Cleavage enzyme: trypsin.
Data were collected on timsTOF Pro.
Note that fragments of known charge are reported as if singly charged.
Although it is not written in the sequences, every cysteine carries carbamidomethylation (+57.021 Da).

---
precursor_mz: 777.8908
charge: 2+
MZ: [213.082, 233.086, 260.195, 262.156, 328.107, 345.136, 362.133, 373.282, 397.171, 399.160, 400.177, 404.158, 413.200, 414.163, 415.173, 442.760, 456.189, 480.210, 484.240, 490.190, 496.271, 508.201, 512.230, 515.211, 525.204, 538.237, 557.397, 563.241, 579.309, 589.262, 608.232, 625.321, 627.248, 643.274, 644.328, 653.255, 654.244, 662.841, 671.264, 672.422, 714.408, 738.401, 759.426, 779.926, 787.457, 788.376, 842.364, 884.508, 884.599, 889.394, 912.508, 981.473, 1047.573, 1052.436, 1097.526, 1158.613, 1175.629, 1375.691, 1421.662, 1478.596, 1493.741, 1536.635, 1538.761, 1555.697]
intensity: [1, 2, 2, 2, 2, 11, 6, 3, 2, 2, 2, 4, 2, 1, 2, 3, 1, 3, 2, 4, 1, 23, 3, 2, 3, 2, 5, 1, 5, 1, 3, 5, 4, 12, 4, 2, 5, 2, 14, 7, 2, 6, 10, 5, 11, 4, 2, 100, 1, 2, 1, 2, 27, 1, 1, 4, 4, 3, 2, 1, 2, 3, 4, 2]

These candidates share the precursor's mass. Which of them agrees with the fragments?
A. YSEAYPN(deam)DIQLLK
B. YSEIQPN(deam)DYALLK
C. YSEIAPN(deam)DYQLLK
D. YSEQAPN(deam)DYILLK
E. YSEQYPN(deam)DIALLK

E: YSEQYPN(deam)DIALLK. The number of matched b and y ions is 3 for A, 3 for B, 3 for C, 5 for D and 11 for E.

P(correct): 0.99
Matched peaks: 260.195 = y2 | 373.282 = y3 | 557.397 = y5 | 672.422 = y6 | 787.457 = y7 | 884.508 = y8 | 442.760 = y8^2+ | 1047.573 = y9 | 1175.629 = y10 | 508.201 = b4 | 671.264 = b5 | 1158.613 = y10-NH3 | 579.309 = y10-H2O^2+ | 644.328 = y11-NH3^2+ | 362.133 = b3-H2O | 490.190 = b4-H2O | 653.255 = b5-H2O | 654.244 = b5-NH3 | 480.210 = a4 | 643.274 = a5 | 625.321 = PN(deam)DIAL internal